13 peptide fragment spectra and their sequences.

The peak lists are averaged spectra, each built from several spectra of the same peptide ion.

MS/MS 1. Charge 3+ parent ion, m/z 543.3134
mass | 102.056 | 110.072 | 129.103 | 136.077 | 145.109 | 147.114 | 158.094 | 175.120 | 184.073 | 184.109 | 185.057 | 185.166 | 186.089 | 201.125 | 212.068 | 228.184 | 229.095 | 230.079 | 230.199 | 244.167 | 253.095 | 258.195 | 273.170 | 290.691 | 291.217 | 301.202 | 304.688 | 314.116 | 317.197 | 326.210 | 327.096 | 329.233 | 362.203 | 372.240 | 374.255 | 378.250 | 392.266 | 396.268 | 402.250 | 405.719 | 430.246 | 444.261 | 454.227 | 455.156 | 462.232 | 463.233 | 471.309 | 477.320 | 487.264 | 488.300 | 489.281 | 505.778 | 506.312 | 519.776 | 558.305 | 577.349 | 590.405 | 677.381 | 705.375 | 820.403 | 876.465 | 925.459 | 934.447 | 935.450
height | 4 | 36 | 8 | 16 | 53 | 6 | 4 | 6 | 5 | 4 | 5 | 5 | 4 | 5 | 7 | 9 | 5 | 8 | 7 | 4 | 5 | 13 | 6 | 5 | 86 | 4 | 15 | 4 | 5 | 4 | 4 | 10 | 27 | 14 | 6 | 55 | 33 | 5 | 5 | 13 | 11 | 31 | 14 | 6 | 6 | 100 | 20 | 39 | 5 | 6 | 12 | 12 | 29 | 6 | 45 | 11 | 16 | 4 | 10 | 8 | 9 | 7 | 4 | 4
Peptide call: (itraq4)-QVVHDSDIIVSK(itraq4)
Confidence: very high, 99%
Other contenders: none
PTMs: an iTRAQ 4-plex tag on the N-terminus and an iTRAQ 4-plex tag on K12
Molecular formula: C66[13C]6H122N18[15N]2O22
Residues the ladder does not order: none
Assignments:
Imm-H	110.072
tag ion	145.109
internal HD	253.095
b1	273.170
y1	291.217
b4^2	304.688
b5^2	362.203
b2	372.240
y2	378.250
b6^2	405.719
b7-H2O^2	454.227
internal HDSD	455.156
b7^2	463.233
b3	471.309
y3	477.320
b8^2	519.776
y4	590.405
b7	925.459

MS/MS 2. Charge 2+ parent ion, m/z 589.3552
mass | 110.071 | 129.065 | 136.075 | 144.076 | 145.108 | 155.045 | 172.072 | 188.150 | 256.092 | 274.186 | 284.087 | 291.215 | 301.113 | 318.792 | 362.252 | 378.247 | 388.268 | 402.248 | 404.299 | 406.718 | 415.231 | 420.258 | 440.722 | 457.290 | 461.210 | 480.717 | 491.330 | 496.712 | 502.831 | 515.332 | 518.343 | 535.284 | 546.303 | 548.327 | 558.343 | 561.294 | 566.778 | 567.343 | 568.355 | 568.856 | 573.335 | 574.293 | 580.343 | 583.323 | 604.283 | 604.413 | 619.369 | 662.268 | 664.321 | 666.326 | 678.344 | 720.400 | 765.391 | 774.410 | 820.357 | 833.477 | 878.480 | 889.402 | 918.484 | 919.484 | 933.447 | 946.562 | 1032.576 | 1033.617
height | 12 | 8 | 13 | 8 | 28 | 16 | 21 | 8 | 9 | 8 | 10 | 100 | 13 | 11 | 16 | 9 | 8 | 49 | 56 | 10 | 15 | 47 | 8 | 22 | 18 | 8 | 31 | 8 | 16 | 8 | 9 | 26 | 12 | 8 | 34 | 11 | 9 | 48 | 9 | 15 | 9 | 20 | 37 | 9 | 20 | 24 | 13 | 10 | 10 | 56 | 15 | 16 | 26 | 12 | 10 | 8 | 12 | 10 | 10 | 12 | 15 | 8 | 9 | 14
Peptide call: (itraq4)-SDNIISLK(itraq4)
Confidence: very high, 99%
Other contenders: none
PTMs: an iTRAQ 4-plex tag on the N-terminus and an iTRAQ 4-plex tag on K8
Molecular formula: C46[13C]6H92N12[15N]2O16
Residues the ladder does not order: D2-N3
Assignments:
tag ion	145.108
y1-NH3	274.186
y1	291.215
y2	404.299
b3	461.210
y3	491.330
a4	546.303
b4	574.293
p-H2O^2	580.343
y4	604.413
b6	774.410
y7	946.562

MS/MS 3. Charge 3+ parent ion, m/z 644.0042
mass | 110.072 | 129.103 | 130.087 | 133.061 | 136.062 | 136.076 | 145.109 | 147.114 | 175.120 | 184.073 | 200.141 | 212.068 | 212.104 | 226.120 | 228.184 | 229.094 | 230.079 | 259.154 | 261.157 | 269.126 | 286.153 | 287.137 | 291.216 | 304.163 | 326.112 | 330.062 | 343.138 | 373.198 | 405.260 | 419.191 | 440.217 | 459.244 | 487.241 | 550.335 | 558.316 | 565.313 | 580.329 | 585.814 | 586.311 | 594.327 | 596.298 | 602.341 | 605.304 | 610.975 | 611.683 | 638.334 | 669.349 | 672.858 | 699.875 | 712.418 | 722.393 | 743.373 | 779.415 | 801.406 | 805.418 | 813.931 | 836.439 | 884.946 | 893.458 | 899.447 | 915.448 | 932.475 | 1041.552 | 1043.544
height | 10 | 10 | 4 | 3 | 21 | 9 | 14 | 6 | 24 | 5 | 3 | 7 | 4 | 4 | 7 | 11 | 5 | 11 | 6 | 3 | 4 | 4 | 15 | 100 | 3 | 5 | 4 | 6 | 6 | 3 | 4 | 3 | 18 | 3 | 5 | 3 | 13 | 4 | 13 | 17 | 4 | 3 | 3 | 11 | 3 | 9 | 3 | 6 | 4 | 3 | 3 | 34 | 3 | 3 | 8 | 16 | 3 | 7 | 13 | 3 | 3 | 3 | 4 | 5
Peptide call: (itraq4)-NNNVTNNK(itraq4)PNIDER
Confidence: very high, 99%
Other contenders: none
PTMs: an iTRAQ 4-plex tag on the N-terminus and an iTRAQ 4-plex tag on K8
Molecular formula: C73[13C]6H132N26[15N]2O28
Residues the ladder does not order: T5-N6, P9-N10
Assignments:
tag ion	145.109
y1	175.120
internal PN	212.104
internal NN	229.094
b1	259.154
y2-H2O	286.153
y2-NH3	287.137
y2	304.163
b2	373.198
y3	419.191
internal PNID	440.217
a3	459.244
b3	487.241
a4	558.316
y8^2	565.313
b8-NH3^2	585.814
b4	586.311
b8^2	594.327
internal TNNK(itraq4)	602.341
p-NH3^3	638.334
b5-H2O	669.349
y10^2	672.858
b10^2	699.875
y11^2	722.393
y6	743.373
y12^2	779.415
b6	801.406
b12-NH3^2	805.418
b12^2	813.931
y13^2	836.439
b7	915.448

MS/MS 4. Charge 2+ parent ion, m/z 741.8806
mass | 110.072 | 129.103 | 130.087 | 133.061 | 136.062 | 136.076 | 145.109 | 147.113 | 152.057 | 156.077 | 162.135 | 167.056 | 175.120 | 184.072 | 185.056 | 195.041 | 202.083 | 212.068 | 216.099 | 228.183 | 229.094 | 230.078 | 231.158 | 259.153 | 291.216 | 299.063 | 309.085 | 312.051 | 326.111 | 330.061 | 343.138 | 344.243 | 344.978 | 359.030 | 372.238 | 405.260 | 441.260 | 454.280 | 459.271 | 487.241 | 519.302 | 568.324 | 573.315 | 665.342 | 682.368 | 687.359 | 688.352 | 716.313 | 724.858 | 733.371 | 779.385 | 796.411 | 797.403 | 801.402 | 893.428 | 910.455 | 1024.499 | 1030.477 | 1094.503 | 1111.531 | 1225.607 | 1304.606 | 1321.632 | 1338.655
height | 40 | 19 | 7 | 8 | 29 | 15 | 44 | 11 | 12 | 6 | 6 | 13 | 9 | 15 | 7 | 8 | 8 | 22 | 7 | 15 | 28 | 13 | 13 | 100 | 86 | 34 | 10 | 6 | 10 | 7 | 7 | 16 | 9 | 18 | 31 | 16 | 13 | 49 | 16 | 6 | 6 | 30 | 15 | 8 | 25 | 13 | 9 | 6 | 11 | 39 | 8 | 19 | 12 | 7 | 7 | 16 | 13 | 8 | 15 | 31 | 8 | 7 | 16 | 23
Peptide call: (itraq4)-NISNNNNNYK(itraq4)
Confidence: very high, 99%
Other contenders: none
PTMs: an iTRAQ 4-plex tag on the N-terminus and an iTRAQ 4-plex tag on K10
Molecular formula: C56[13C]6H99N19[15N]2O21
Residues the ladder does not order: none
Assignments:
Imm-Y	136.076
tag ion	145.109
internal SN-H2O	184.072
internal SN	202.083
internal NN	229.094
a1	231.158
b1	259.153
y1	291.216
internal NNN	343.138
a2	344.243
b2	372.238
b3-H2O	441.260
y2	454.280
b3	459.271
y3	568.324
b4	573.315
y4-NH3	665.342
y4	682.368
b5	687.359
b5 M+1	688.352
p-NH3^2	733.371
y5-NH3	779.385
y5	796.411
y5 M+1	797.403
b6	801.402
y6-NH3	893.428
y6	910.455
y7	1024.499
y8-NH3	1094.503
y8	1111.531

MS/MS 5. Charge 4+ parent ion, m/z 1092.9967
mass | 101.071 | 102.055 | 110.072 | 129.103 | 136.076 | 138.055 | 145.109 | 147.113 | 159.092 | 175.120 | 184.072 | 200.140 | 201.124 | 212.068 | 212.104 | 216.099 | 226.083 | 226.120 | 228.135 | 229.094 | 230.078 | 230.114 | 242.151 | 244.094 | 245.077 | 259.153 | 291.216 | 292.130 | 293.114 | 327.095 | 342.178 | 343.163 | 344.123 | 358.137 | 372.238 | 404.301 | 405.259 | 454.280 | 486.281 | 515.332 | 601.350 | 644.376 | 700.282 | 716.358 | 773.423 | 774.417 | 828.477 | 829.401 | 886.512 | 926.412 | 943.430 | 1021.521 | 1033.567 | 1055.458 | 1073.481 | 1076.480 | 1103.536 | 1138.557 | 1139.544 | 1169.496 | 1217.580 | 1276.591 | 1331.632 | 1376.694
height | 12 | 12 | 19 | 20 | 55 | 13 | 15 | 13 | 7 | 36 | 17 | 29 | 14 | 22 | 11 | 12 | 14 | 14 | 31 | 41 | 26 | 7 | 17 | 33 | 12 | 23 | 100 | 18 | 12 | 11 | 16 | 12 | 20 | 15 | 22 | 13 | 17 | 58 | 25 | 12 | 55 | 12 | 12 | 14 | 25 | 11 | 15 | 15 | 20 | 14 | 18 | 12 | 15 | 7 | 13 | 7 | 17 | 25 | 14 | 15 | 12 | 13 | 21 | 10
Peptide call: (itraq4)-NINNDNNENINNNNENINNDINENINNC(cam)DNIFYK(itraq4)
Confidence: high, 90%
Other contenders: none
PTMs: an iTRAQ 4-plex tag on the N-terminus, carbamidomethylation on C28 and an iTRAQ 4-plex tag on K34
Molecular formula: C172[13C]6H274N56[15N]2O69S
Residues the ladder does not order: N4-N6, E8-I25, C28-D29, N30-I31
Assignments:
Imm-E	102.055
Imm-Y	136.076
tag ion	145.109
b1	259.153
y1	291.216
internal INN	342.178
internal NDI	343.163
internal NND	344.123
internal NNE	358.137
b2	372.238
y2	454.280
b3	486.281
y3	601.350
y5	828.477
b6	829.401
b7-NH3	926.412
b7	943.430
b8-NH3	1055.458
y7	1103.536
b9-NH3	1169.496
y8	1217.580
y9	1331.632

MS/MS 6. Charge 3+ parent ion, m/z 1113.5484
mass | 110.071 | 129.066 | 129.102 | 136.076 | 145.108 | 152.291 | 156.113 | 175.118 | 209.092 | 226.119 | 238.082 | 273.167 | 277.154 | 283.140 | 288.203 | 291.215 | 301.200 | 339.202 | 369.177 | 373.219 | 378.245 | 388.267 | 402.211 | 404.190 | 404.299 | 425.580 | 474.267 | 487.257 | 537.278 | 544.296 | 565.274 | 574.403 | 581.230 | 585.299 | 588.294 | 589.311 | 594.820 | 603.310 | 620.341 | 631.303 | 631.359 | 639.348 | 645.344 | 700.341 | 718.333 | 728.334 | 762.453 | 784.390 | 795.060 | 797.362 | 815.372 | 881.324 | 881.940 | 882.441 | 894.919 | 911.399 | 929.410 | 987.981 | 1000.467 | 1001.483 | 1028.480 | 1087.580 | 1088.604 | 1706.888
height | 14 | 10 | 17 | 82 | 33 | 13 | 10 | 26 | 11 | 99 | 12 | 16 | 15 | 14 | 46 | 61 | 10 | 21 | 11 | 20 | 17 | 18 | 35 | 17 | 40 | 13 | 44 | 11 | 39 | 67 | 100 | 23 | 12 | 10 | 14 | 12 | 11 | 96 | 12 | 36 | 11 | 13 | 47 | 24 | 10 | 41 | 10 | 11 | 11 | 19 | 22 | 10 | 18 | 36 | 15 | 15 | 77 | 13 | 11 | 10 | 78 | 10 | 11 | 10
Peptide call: (itraq4)-QEYYSNVPQIYEIYDTTPK(itraq4)DEGELR
Confidence: very high, 99%
Other contenders: none
PTMs: an iTRAQ 4-plex tag on the N-terminus and an iTRAQ 4-plex tag on K19
Molecular formula: C144[13C]6H224N34[15N]2O50
Residues the ladder does not order: P8-I13, Y14-D15, P18-K19, G22-E23
Assignments:
Imm-Y	136.076
tag ion	145.108
y1	175.118
internal PQ	226.119
b1	273.167
internal IY	277.154
y2	288.203
internal PQI	339.202
b2	402.211
y4	474.267
y7-NH3^2	487.257
a3	537.278
y8^2	544.296
b3	565.274
y5-H2O	585.299
y9^2	594.820
y5	603.310
internal PQIYE	631.303
y10^2	645.344
a4	700.341
y6	718.333
b4	728.334
y12^2	784.390
b5-H2O	797.362
b5	815.372
b6-H2O	911.399
b6	929.410
b7	1028.480
y8	1087.580

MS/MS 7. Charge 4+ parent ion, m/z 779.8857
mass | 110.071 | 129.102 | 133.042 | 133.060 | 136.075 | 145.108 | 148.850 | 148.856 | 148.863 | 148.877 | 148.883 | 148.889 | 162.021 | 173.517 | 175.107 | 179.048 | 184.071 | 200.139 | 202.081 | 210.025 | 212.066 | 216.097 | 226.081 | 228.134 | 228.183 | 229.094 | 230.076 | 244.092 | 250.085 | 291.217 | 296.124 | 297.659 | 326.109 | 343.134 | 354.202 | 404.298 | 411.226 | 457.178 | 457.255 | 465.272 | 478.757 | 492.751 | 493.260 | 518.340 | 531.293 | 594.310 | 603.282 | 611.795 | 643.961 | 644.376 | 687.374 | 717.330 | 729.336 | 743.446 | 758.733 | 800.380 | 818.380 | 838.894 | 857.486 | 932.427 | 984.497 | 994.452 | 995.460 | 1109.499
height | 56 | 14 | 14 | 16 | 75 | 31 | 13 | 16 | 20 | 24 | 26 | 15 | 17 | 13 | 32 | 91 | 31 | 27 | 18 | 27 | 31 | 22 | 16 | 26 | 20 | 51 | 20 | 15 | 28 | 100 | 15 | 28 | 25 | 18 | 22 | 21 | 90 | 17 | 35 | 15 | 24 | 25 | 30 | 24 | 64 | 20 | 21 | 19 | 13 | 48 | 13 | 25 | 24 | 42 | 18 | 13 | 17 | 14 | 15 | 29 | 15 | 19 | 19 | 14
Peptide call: (itraq4)-SPQHLNYINTQNNNIINHQC(cam)YDK(itraq4)
Confidence: high, 90%
Other contenders: none
PTMs: an iTRAQ 4-plex tag on the N-terminus, carbamidomethylation on C20 and an iTRAQ 4-plex tag on K23
Molecular formula: C128[13C]6H206N40[15N]2O42S
Residues the ladder does not order: S1-Q3, I8-Q11, N12-N17, H18-Q19, C20-D22
Assignments:
Imm-H	110.071
Imm-C(cam)	133.042
Imm-Y	136.075
tag ion	145.108
y1	291.217
b4^2	297.659
internal NNN	343.134
b5^2	354.202
b6^2	411.226
b3	457.255
b7^2	492.751
b7^2 M+1	493.260
b4	594.310
y4	729.336
y12^2	838.894
b7	984.497
y6	994.452
y6 M+1	995.460

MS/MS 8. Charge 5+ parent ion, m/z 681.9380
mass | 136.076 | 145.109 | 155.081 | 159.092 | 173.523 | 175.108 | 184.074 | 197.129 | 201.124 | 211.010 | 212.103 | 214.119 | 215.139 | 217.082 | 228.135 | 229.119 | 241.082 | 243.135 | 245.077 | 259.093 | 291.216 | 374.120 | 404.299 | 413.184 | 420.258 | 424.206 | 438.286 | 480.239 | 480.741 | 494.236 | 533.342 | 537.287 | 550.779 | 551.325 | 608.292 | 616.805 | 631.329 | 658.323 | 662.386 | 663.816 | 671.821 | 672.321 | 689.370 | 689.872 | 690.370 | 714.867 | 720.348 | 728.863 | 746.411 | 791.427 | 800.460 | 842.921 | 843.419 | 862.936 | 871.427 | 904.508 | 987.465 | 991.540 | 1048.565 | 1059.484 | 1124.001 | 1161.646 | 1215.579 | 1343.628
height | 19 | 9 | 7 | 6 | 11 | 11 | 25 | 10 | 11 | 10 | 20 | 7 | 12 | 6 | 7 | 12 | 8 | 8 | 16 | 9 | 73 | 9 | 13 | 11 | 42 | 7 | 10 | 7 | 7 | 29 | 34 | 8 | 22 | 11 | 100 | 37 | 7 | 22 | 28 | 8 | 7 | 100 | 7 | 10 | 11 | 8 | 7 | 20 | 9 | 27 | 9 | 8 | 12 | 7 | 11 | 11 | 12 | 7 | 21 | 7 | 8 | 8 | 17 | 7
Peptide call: (itraq4)-SRYGESYLDQILNGMDEELGSLEELEK(itraq4)
Confidence: very high, 99%
Other contenders: none
PTMs: an iTRAQ 4-plex tag on the N-terminus and an iTRAQ 4-plex tag on K27
Molecular formula: C141[13C]6H233N35[15N]2O53S
Residues the ladder does not order: S1-Y7, L12-E18
Assignments:
Imm-Y	136.076
tag ion	145.109
internal SL	201.124
internal EL-CO	215.139
internal ES	217.082
internal LN	228.135
internal LD	229.119
internal EE-H2O	241.082
internal EL	243.135
internal DE	245.077
internal EE	259.093
y1	291.216
internal DEE	374.120
y2	420.258
b7^2	494.236
y3	533.342
b8^2	550.779
b9^2	608.292
y4	662.386
b10^2	672.321
b5-NH3	720.348
b11^2	728.863
y5	791.427
y6	904.508
b7	987.465
y7	991.540
y8	1048.565
y9	1161.646
b9	1215.579
b10	1343.628

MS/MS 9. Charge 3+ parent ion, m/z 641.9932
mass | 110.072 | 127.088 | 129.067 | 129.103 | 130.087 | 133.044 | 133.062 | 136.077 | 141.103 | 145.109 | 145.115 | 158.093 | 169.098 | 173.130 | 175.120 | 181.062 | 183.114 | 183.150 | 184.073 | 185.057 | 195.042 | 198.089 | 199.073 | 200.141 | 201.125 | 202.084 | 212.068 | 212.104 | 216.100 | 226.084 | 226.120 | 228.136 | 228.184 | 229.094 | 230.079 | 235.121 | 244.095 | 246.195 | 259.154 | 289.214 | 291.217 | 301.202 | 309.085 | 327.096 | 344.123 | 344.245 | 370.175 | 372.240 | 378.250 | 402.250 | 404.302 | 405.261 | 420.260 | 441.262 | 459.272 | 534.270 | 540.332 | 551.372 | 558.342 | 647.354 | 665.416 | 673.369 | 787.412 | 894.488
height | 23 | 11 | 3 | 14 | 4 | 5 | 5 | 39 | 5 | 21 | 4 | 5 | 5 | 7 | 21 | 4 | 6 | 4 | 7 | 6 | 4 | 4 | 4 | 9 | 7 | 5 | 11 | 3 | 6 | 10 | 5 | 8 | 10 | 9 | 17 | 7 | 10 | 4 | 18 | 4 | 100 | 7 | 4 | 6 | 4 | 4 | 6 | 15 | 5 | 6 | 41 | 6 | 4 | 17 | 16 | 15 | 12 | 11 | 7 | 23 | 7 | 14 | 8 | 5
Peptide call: (itraq4)-NISVDNNENDNFLK(itraq4)
Confidence: very high, 99%
Other contenders: none
PTMs: an iTRAQ 4-plex tag on the N-terminus and an iTRAQ 4-plex tag on K14
Molecular formula: C76[13C]6H130N22[15N]2O29
Residues the ladder does not order: N7-E8, N9-D10
Assignments:
tag ion	145.109
b1	259.154
y1	291.217
internal DNN	344.123
a2	344.245
b2	372.240
y2	404.302
b3-H2O	441.262
b3	459.272
b4-H2O	540.332
y3	551.372
b4	558.342
y4	665.416
b5	673.369
b6	787.412
y6	894.488

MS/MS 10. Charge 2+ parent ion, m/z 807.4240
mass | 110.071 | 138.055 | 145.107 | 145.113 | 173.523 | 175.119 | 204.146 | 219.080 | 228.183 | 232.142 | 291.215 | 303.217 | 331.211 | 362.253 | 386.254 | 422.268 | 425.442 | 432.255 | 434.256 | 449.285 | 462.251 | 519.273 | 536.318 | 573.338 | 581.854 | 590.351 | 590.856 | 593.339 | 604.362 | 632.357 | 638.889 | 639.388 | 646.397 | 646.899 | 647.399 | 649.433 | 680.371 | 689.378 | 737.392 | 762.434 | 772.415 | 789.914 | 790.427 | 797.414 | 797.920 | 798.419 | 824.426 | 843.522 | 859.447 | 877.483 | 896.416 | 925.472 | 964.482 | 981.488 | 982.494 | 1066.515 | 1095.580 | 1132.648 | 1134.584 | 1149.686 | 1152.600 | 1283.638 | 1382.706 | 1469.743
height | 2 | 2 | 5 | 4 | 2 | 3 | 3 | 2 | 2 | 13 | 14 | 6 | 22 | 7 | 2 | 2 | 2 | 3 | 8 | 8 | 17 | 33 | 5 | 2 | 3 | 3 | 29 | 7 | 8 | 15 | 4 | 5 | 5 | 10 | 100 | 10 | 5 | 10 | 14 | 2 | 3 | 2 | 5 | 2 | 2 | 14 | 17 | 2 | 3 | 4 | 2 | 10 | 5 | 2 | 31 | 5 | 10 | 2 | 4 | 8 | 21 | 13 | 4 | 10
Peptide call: (itraq4)-SVMGLGTSGSGSSAK(itraq4)
Confidence: very high, 99%
Other contenders: none
PTMs: an iTRAQ 4-plex tag on the N-terminus and an iTRAQ 4-plex tag on K15
Molecular formula: C60[13C]6H116N18[15N]2O24S
Residues the ladder does not order: none
Assignments:
tag ion	145.107
a1	204.146
b1	232.142
y1	291.215
a2	303.217
b2	331.211
y2	362.253
y3-NH3	432.255
a3	434.256
y3	449.285
b3	462.251
b4	519.273
y4	536.318
y5	593.339
a5	604.362
b5	632.357
y6	680.371
b6	689.378
y7	737.392
a7	762.434
b7-H2O	772.415
b7	790.427
p-H2O^2	798.419
y8	824.426
b8-H2O	859.447
y9	925.472
y10-H2O	964.482
y10	982.494
y11	1095.580
y12-H2O	1134.584
y12	1152.600
y13	1283.638
y14	1382.706

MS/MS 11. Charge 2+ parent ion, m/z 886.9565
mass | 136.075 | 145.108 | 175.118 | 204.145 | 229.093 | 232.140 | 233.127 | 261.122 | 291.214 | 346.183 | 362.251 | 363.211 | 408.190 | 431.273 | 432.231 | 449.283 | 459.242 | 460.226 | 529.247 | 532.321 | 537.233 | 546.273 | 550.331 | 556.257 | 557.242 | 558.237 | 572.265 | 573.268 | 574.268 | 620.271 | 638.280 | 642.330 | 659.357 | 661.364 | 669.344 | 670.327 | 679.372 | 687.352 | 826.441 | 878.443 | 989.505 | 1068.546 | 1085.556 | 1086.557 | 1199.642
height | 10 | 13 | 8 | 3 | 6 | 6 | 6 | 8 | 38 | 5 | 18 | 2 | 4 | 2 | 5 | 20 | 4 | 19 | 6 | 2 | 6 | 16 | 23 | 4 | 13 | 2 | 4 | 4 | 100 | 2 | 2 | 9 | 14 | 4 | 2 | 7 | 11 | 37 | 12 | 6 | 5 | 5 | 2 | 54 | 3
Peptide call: (itraq4)-SNNNIPYFETSAK(itraq4)
Confidence: very high, 99%
Other contenders: none
PTMs: an iTRAQ 4-plex tag on the N-terminus and an iTRAQ 4-plex tag on K13
Molecular formula: C73[13C]6H121N19[15N]2O25
Residues the ladder does not order: none
Assignments:
Imm-Y	136.075
tag ion	145.108
a1	204.145
internal NN	229.093
b1	232.140
internal PY-CO	233.127
internal PY	261.122
y1	291.214
b2	346.183
y2	362.251
internal PYF	408.190
y3-H2O	431.273
a3	432.231
y3	449.283
b3	460.226
y4-H2O	532.321
internal PYFE	537.233
a4	546.273
y4	550.331
b4-H2O	556.257
b4-NH3	557.242
b4-NH3 M+1	558.237
b4	574.268
internal PYFET	638.280
a5	659.357
y5-H2O	661.364
b5-H2O	669.344
b5-NH3	670.327
y5	679.372
b5	687.352
y6	826.441
p-NH3^2	878.443
y7	989.505
y8-H2O	1068.546
y8	1086.557
y9	1199.642

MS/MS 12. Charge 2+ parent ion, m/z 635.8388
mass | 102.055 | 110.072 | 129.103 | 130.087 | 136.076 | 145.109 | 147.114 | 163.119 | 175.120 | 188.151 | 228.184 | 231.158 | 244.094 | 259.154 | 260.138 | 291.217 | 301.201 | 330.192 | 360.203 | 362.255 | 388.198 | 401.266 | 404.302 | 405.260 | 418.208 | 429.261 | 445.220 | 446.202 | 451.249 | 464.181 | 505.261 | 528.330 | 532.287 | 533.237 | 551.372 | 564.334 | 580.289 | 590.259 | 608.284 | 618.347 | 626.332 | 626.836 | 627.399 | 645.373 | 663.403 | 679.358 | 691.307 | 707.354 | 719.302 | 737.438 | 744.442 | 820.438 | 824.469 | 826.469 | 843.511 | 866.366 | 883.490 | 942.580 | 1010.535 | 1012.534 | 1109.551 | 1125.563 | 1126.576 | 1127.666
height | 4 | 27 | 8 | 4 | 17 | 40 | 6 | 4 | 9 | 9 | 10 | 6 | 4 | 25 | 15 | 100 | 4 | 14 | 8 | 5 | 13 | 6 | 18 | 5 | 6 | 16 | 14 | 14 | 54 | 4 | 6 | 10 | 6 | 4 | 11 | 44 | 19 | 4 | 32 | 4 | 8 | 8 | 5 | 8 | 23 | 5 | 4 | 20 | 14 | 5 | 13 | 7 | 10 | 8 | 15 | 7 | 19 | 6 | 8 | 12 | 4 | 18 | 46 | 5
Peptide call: (itraq4)-NEGYVLC(cam)K(itraq4)
Confidence: very high, 99%
Other contenders: none
PTMs: an iTRAQ 4-plex tag on the N-terminus, carbamidomethylation on C7 and an iTRAQ 4-plex tag on K8
Molecular formula: C50[13C]6H91N13[15N]2O16S
Residues the ladder does not order: none
Assignments:
Imm-E	102.055
Imm-Y	136.076
tag ion	145.109
a1	231.158
b1	259.154
y1	291.217
a2	360.203
b2	388.198
b3	445.220
y2	451.249
y3	564.334
a4	580.289
b4	608.284
p-H2O^2	626.836
y4	663.403
a5	679.358
b5	707.354
b6	820.438
y5	826.469
y6	883.490
y7	1012.534

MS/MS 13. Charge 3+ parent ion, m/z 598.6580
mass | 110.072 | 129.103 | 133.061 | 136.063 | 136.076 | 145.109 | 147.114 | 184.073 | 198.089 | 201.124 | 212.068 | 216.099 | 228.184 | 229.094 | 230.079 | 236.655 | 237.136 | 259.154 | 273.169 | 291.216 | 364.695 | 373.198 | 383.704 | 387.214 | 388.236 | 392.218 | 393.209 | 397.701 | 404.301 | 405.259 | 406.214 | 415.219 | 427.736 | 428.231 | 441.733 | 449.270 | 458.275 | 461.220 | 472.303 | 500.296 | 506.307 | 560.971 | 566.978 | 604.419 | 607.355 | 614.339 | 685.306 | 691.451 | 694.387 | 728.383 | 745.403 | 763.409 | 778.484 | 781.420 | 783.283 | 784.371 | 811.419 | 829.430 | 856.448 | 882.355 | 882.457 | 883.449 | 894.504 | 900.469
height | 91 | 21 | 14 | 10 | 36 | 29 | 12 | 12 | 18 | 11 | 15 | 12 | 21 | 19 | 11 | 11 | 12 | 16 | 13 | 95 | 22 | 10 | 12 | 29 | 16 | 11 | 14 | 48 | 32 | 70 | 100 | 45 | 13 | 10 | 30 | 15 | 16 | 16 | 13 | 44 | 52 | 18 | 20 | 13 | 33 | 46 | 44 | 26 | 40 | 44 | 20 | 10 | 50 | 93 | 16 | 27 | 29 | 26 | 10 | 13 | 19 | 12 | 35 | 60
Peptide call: (itraq4)-QNINNTAISSTTNK(itraq4)
Confidence: very high, 99%
Other contenders: none
PTMs: an iTRAQ 4-plex tag on the N-terminus and an iTRAQ 4-plex tag on K14
Molecular formula: C68[13C]6H128N22[15N]2O27
Residues the ladder does not order: none
Assignments:
tag ion	145.109
internal NT-H2O	198.089
internal IS	201.124
internal NT	216.099
internal NN	229.094
b1	273.169
y1	291.216
b2	387.214
y2-NH3	388.236
y2	405.259
a3	472.303
b3	500.296
y3	506.307
y4	607.355
b4	614.339
y5	694.387
b5	728.383
y6-H2O	763.409
y6	781.420
b6-H2O	811.419
b6	829.430
b7-H2O	882.457
b7-NH3	883.449
y7	894.504
b7	900.469

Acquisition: The sample was taken from Plasmodium falciparum. For these spectra the fragmentation method was HCD.